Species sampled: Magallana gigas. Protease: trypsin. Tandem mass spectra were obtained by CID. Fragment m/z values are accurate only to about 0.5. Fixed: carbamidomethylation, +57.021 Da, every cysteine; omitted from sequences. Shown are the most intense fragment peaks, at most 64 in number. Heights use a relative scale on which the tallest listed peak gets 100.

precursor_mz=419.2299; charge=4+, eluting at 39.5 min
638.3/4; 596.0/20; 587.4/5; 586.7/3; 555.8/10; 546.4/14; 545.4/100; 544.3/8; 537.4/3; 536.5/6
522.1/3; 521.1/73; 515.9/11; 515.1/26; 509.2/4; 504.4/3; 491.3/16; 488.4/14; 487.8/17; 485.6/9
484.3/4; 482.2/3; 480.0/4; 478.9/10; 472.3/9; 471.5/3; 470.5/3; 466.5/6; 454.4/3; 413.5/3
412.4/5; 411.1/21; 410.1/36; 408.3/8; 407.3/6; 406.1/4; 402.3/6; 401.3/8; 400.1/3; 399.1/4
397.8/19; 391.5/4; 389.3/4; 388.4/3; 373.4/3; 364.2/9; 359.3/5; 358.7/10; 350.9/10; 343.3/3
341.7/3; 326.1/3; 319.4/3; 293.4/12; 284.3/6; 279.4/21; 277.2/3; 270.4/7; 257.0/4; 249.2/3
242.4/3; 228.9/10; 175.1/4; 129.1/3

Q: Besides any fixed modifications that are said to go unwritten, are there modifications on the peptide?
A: None.

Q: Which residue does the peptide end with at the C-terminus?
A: Lysine, i.e. K.

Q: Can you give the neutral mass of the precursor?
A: M = (m/z − 1.00728) × 4 = 1672.890 Da.

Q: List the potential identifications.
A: IKEITDEEAEKIQK (99%)

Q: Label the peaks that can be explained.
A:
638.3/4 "unknown"; 596.0/20 "y10^2"; 587.4/5 "unknown"; 586.7/3 "unknown"; 555.8/10 "unknown"; 546.4/14 "unknown"; 545.4/100 "y9^2"; 544.3/8 "unknown"; 537.4/3 "unknown"; 536.5/6 "unknown"
522.1/3 "unknown"; 521.1/73 "y13^3"; 515.9/11 "unknown"; 515.1/26 "b9^2 or y13-H2O^3"; 509.2/4 "unknown"; 504.4/3 "unknown"; 491.3/16 "unknown"; 488.4/14 "unknown"; 487.8/17 "y8^2"; 485.6/9 "unknown"
484.3/4 "b4"; 482.2/3 "unknown"; 480.0/4 "unknown"; 478.9/10 "unknown"; 472.3/9 "unknown"; 471.5/3 "unknown"; 470.5/3 "unknown"; 466.5/6 "unknown"; 454.4/3 "unknown"; 413.5/3 "unknown"
412.4/5 "unknown"; 411.1/21 "unknown"; 410.1/36 "unknown"; 408.3/8 "unknown"; 407.3/6 "unknown"; 406.1/4 "unknown"; 402.3/6 "unknown"; 401.3/8 "unknown"; 400.1/3 "unknown"; 399.1/4 "unknown"
397.8/19 "y10^3"; 391.5/4 "unknown"; 389.3/4 "unknown"; 388.4/3 "unknown"; 373.4/3 "unknown"; 364.2/9 "y9^3"; 359.3/5 "unknown"; 358.7/10 "y6^2"; 350.9/10 "b6^2"; 343.3/3 "unknown"
341.7/3 "unknown"; 326.1/3 "unknown"; 319.4/3 "unknown"; 293.4/12 "b5^2"; 284.3/6 "unknown"; 279.4/21 "unknown"; 277.2/3 "unknown"; 270.4/7 "unknown"; 257.0/4 "unknown"; 249.2/3 "unknown"
242.4/3 "unknown"; 228.9/10 "unknown"; 175.1/4 "unknown"; 129.1/3 "unknown"

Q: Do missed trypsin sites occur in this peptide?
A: missed=2; after K2 and K11.

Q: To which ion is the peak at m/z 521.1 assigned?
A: m/z 521.1 = y13^3; the last 13 residues (KEITDEEAEKIQK), charge 3+.